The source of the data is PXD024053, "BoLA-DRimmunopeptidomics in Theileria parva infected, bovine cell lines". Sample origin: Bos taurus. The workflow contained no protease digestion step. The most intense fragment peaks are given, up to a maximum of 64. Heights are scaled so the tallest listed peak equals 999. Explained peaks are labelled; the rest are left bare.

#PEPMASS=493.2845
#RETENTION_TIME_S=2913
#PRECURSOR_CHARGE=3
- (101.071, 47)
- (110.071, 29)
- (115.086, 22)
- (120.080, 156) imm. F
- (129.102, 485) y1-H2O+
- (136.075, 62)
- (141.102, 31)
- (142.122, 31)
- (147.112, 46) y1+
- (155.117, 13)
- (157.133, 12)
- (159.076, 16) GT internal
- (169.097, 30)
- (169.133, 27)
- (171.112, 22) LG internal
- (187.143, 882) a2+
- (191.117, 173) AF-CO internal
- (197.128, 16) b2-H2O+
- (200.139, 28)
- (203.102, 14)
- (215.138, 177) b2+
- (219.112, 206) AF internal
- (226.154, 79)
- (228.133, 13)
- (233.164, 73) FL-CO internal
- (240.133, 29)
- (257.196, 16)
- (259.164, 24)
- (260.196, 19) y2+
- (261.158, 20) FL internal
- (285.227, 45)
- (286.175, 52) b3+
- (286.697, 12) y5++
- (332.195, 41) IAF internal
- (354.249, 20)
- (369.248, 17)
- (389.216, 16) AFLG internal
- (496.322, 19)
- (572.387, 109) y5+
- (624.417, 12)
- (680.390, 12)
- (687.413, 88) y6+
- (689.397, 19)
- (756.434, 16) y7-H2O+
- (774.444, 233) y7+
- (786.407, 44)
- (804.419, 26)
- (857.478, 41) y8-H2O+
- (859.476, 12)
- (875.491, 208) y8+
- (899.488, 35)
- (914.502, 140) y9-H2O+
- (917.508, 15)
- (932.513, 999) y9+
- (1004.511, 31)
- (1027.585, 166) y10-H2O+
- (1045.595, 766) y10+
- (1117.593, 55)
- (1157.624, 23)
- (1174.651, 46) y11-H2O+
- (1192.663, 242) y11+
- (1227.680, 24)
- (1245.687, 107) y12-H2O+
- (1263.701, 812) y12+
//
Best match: TIAFLGTSDGRVLK
Chance of being right: 0.99
Next best: none
Modifications: none | Error: +1.1 ppm | Share of listed intensity explained: 87% | Bonds covered: 10 of 13 | Source protein: Plexin-B2 (PLXNB2, G3X755) | Location: 501-514 | Neutral mass: 1476.832 Da